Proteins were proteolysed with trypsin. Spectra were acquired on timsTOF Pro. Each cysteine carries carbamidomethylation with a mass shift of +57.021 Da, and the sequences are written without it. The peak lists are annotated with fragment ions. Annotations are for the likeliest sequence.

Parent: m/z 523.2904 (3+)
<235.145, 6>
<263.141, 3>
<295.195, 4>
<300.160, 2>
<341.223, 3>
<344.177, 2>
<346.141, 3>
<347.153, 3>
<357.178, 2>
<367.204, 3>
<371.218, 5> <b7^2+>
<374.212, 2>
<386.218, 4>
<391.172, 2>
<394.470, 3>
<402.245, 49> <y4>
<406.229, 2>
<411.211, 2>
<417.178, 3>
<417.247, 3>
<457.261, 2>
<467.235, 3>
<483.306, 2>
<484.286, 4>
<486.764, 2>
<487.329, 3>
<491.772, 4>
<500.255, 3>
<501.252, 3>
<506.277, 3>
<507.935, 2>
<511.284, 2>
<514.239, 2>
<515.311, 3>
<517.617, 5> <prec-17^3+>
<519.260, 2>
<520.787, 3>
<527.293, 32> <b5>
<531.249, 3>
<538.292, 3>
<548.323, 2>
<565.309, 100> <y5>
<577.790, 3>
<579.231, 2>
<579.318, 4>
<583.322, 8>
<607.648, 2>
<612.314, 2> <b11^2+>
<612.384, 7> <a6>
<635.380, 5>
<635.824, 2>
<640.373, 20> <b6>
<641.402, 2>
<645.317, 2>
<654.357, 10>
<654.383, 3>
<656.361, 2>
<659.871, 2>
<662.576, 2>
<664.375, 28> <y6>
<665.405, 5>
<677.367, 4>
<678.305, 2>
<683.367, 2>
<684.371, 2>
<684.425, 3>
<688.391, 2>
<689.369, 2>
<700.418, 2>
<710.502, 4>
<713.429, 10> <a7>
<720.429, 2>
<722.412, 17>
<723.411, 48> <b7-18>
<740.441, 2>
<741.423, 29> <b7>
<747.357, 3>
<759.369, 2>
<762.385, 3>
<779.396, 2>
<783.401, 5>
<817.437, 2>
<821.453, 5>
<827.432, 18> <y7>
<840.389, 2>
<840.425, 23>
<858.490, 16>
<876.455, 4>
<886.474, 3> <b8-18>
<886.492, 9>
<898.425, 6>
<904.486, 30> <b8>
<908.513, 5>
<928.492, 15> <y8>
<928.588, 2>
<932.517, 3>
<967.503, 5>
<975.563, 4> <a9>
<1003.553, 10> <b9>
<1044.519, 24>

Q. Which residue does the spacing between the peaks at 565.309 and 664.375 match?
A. For a gap of 99.066, the match is valine (V), with residue mass 99.068.

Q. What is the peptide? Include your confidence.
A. RGEIALTYVYGIGR (0.99)

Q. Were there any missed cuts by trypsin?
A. Missed after R1; count 1.

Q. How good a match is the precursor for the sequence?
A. A theoretical m/z of 523.2912 puts the error at -1.6 ppm.

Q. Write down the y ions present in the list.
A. y4, y5, y6, y7 and y8.